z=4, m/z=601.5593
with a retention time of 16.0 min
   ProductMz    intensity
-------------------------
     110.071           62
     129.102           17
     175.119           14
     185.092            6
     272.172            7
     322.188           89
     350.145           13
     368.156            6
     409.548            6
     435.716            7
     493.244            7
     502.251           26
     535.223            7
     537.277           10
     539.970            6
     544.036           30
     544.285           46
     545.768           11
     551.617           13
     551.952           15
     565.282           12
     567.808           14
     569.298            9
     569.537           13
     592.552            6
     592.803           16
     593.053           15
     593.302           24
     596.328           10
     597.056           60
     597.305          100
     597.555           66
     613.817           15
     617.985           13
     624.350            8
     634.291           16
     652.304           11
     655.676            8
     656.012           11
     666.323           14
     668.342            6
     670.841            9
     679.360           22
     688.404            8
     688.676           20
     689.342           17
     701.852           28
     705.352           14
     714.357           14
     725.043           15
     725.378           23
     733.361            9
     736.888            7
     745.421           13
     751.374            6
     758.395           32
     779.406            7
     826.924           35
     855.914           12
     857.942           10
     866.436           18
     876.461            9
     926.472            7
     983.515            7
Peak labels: 597.305 is parent-NH3++++, 322.188 is y2, 597.555 is parent-NH3++++ isotope, 110.071 is imm H, 597.056 is parent-H2O++++, 544.285 is internal KWTQ, 826.924 is y12++, 758.395 is y11++, 544.036 is y17++++, 701.852 is y10++, 725.378 is y17+++ isotope, 679.360 is y16+++, 634.291 is b6-H2O, 725.043 is y17+++, 551.952 is y12+++ isotope, 175.119 is y1, 666.323 is y5, 350.145 is b3-H2O, 551.617 is y12+++, 656.012 is y15+++ isotope, 652.304 is b6, 733.361 is b7-H2O, 569.298 is y18++++, 876.461 is y13++, 655.676 is y15+++, 535.223 is b5-H2O, 983.515 is b9-H2O, 435.716 is b8-H2O++, 368.156 is b3, 751.374 is b7
Matches:
* ETHANVVHLHREKWTQDFR - firm
PTMs: none | Molecular formula: C106H159N35O30 | Monoisotopic mass: 2402.1992 Da | Precursor error: +3.7 ppm | Share of listed intensity explained: 66% | Cleavages seen: 11 of 18 | Taxon: Akkermansia muciniphila | Observed mass: 2402.208 Da | Residues the ladder does not order: N5-V6, H10-W14, T15-D17

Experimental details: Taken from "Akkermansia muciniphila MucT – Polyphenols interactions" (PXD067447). The material is from Akkermansia muciniphila ATCC BAA-835. Experimental condition: strain: MucT (ATCC BAA-835); material: cells; medium: basal medium; treatment: vehicle control; time: 21 h. The protein sample was treated with trypsin for digestion. Recorded with HCD fragmentation (instrument: Orbitrap Exploris 480).